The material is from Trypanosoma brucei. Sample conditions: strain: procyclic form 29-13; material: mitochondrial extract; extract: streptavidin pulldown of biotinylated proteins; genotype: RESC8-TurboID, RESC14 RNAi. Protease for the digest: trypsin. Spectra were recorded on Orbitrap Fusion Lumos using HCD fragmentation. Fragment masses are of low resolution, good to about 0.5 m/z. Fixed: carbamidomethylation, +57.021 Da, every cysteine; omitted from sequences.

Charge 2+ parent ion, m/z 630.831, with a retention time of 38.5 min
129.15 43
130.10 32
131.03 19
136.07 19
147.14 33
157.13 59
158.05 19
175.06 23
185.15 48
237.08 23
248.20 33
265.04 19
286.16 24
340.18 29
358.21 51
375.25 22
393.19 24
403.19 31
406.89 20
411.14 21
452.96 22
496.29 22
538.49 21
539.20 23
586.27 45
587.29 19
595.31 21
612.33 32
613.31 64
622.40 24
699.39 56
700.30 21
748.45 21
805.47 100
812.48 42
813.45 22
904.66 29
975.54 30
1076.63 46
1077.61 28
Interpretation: AITYLLNHCR [very high, 99%]
Chemical formula: C55H89N17O15S | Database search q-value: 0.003 | Neutral mass: 1259.647 Da | Stretches of unproven order: N7-C9
Interpreted peaks: 136.07: imm. Y; 157.13: a2; 175.06: y1; 185.15: b2; 286.16: b3; 406.89: y6^2; 586.27: y4; 587.29: y4 13C; 595.31: y9^2; 699.39: y5; 700.30: y5 13C; 812.48: y6; 813.45: y6 13C; 975.54: y7; 1076.63: y8; 1077.61: y8 13C